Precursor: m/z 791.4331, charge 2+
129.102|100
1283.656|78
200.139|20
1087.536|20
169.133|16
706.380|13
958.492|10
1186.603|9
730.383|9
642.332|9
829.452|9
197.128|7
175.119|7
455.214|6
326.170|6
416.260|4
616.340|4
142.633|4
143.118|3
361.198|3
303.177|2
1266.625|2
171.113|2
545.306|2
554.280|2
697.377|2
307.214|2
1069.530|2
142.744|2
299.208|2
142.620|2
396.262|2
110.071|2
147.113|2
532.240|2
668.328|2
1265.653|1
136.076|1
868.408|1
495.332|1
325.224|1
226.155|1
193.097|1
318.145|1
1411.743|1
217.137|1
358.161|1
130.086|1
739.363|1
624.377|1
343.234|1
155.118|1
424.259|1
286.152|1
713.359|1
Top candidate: VAKPVEEVNAEIQR
Posterior probability: 0.99
Monoisotopic mass: 1580.8522 Da | Error: -0.4 ppm | Measured neutral mass: 1580.852 Da
Peak annotations: 175.12 = y1, 303.18 = y2, 416.26 = y3, 545.31 = y4, 616.34 = y5, 730.38 = y6, 829.45 = y7, 958.49 = y8, 1087.54 = y9, 1186.60 = y10, 1283.66 = y11, 642.33 = y11^2, 1411.74 = y12, 706.38 = y12^2, 171.11 = b2, 299.21 = b3, 396.26 = b4, 495.33 = b5, 286.15 = y2-NH3, 713.36 = y6-NH3, 1069.53 = y9-H2O, 1265.65 = y11-H2O, 1266.63 = y11-NH3, 697.38 = y12-H2O^2, 143.12 = a2, 169.13 = PV-CO internal, 197.13 = PV internal, 200.14 = AK internal, 226.16 = KP internal, 325.22 = KPV internal, 326.17 = PVE internal, 358.16 = VEE internal, 455.21 = PVEE internal, 554.28 = PVEEV internal, 668.33 = PVEEVN internal

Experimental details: Sample: Escherichia coli. The proteins had been digested by trypsin. The instrument was Q Exactive, and the fragmentation method was HCD.